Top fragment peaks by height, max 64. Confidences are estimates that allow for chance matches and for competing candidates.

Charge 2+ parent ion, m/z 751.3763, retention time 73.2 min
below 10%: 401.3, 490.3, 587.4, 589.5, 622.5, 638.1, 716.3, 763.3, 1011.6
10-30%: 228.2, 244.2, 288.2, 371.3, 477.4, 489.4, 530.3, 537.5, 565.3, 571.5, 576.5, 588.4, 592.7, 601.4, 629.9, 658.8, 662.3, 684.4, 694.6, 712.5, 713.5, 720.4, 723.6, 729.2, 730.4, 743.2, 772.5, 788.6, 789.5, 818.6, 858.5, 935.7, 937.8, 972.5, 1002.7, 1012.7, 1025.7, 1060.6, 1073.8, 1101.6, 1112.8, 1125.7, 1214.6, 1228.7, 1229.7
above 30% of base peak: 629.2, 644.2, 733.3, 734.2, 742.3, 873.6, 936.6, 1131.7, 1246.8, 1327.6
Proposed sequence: [Carbamidomethyl]-VVDEETQNELLR (75%)
Observed mass: 1500.738 Da
Fragment annotation:
ion	m/z
a2+	228.2
y2+	288.2
b3+	371.3
y3+	401.3
y4+	530.3
a5+	601.4
b5+	629.2
y5+	644.2
b6-H2O+	712.5
b6+	730.4
p-H2O++	742.3
y6+	772.5
b7+	858.5
y7+	873.6
b8+	972.5
y8+	1002.7
b9+	1101.6
y9+	1131.7
b10+	1214.6
y10-H2O+	1228.7
y10+	1246.8
b11+	1327.6

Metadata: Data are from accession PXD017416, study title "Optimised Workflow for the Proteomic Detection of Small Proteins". Sample organism: Bacillus subtilis subsp. subtilis str. 168. Conditions of this sample: strain: 168 trp+; material: cells; extract: trypsin digest; method: LTQ Orbitrap Elite, CID. Protease: trypsin. The peptide ions were fragmented by CID. The fragment scans are low resolution (about ±0.5 m/z).